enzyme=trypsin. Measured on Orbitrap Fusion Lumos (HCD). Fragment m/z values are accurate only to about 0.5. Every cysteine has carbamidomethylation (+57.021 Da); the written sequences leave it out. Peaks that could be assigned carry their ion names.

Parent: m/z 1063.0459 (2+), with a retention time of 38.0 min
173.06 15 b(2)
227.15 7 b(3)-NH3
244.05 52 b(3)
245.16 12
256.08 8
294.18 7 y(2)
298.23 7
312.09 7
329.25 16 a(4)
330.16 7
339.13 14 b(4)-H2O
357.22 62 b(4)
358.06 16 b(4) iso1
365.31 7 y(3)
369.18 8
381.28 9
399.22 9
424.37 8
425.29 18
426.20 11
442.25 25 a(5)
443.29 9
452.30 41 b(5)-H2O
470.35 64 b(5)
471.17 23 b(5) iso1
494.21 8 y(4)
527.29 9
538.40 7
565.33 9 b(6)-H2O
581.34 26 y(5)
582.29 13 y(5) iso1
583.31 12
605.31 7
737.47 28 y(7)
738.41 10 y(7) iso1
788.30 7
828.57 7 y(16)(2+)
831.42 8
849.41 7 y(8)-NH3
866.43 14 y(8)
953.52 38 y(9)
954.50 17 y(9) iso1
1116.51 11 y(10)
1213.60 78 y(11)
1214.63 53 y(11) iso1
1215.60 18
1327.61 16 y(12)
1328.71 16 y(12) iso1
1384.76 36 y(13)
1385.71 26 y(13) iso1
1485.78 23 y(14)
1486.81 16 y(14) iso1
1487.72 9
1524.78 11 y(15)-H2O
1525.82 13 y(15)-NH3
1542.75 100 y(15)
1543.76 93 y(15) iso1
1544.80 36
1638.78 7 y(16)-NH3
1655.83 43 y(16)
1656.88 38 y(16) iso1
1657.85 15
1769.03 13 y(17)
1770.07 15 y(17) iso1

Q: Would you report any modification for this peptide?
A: None to report.

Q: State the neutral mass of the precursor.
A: With 1.00728 as the proton mass, (m/z − 1.00728) × 2 = 2124.077 Da.

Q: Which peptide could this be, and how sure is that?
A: TAALLIGTGNPYSEGVSEAFK (confidence 99%)

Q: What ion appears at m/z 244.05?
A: The signal at m/z 244.05 corresponds to b(3), namely the first 3 residues (TAA), charge 1+.